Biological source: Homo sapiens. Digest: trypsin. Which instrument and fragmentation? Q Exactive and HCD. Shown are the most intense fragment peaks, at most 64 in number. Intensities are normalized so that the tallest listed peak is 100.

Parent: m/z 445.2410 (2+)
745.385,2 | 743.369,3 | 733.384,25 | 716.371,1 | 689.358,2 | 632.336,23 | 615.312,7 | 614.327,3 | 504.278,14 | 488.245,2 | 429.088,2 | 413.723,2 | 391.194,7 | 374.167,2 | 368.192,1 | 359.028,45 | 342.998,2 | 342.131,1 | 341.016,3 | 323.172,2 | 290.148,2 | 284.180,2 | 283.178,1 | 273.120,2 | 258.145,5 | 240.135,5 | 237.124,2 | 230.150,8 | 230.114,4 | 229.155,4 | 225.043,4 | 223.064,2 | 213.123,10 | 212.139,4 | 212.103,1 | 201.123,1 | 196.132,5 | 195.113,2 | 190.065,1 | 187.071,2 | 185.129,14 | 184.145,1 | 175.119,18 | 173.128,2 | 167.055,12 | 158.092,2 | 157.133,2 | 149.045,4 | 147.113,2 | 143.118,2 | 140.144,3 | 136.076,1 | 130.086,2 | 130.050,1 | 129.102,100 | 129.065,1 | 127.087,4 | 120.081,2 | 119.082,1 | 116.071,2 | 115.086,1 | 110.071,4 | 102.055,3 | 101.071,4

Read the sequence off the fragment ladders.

The precursor ion at m/z 445.2410 carries charge 2+, so its neutral mass is 888.467 Da.

y fragments, read from the C-terminus, starting with one water and one proton (19.018):
y1 175.119: +156.101 = R
y2 290.148: +115.029 = D
y3 391.194: +101.046 = T
y4 504.278: +113.084 = L/I
y5 632.336: +128.058 = Q
y6 733.384: +101.048 = T
MH+ - last y ion: 156.09 = V with the terminal +57.02

Result: (cam)-VTQLTDR, 888.466 Da (calculated). Telling L from I takes more than these masses.

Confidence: high, 85%
Fragment ions: 175.119 (y1+); 290.148 (y2+); 391.194 (y3+); 504.278 (y4+); 632.336 (y5+); 733.384 (y6+); 258.145 (b2+); 158.092 (y1-NH3+); 273.120 (y2-NH3+); 374.167 (y3-NH3+); 614.327 (y5-H2O+); 615.312 (y5-NH3+); 240.135 (b2-H2O+); 368.192 (b3-H2O+); 129.102 (a1+); 230.150 (a2+); 212.103 (TQ-H2O internal); 230.114 (TQ internal); 101.071 (immonium Q)